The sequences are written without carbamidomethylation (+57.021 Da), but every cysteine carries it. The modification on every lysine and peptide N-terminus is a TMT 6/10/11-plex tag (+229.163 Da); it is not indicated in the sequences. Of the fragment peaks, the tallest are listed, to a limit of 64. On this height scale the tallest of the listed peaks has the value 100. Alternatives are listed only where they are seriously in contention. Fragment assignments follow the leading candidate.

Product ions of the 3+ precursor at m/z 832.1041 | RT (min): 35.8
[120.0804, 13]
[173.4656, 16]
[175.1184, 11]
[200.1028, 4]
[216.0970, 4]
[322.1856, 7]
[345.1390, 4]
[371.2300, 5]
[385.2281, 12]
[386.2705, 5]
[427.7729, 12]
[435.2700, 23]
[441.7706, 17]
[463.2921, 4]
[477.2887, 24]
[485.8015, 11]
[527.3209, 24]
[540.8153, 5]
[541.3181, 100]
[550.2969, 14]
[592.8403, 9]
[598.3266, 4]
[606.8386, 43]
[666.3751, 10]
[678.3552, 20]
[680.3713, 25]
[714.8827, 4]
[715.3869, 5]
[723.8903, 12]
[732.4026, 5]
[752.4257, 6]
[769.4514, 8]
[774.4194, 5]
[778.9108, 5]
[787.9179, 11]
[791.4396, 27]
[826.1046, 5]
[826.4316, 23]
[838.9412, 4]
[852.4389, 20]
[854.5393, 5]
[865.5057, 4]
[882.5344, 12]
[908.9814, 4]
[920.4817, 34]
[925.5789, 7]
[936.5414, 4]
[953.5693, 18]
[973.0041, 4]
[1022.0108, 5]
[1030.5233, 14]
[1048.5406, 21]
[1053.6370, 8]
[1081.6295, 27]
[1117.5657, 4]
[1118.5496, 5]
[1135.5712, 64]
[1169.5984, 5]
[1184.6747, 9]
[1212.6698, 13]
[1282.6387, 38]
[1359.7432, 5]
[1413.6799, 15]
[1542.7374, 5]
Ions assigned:
- imm F, 120.08
- y(1), 175.12
- int(AQ), 200.10
- int(QS), 216.10
- y(2), 322.19
- int(SQE), 345.14
- b(5) 2+, 385.23
- b(1), 386.27
- y(3), 435.27
- b(6) 2+, 441.77
- b(7) 2+, 477.29
- b(8) 2+, 541.32
- y(4), 550.30
- b(9)-NH3 2+, 598.33
- b(9) 2+, 606.84
- y(5), 678.36
- b(10) 2+, 680.37
- b(11)-H2O 2+, 714.88
- b(11)-H2O 2+ 13C, 715.39
- b(11) 2+, 723.89
- b(5)-NH3, 752.43
- b(5), 769.45
- y(6)-NH3, 774.42
- b(12)-H2O 2+, 778.91
- b(12) 2+, 787.92
- y(6), 791.44
- precursor-H2O 3+, 826.10
- precursor-NH3 3+, 826.43
- b(13) 2+, 852.44
- a(6), 854.54
- b(6)-NH3, 865.51
- b(6), 882.53
- b(14) 2+, 908.98
- y(7), 920.48
- a(7), 925.58
- b(7)-NH3, 936.54
- b(7), 953.57
- b(15) 2+, 973.00
- b(16)-NH3 2+, 1022.01
- b(16) 2+, 1030.52
- y(8), 1048.54
- a(8), 1053.64
- b(8), 1081.63
- y(9)-H2O, 1117.57
- y(9)-NH3, 1118.55
- y(9), 1135.57
- a(9), 1184.67
- b(9), 1212.67
- y(10), 1282.64
- b(10), 1359.74
- y(11), 1413.68
Peptide: RPQSAIAQMFSQELQDIFR
Assignment confidence: almost certain
Modifications: only the fixed ones | Error: -3.9 ppm | Bond coverage: 15 of 18 | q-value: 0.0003 | Measured neutral mass: 2493.290 Da | Order not shown by the fragments: P2-A5

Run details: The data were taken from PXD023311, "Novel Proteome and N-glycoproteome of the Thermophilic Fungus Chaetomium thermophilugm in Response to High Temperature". The sample was taken from Thermochaetoides thermophila. Conditions of this sample: strain: CGMCC 3.17990; material: mycelium; medium: CCM medium; time: 3 days growth; temperature: 30, 50 and 55 °C mixed in one TMT set; fraction: 6. The proteins underwent trypsin digestion. Spectra from Q Exactive Plus, fragmentation method HCD.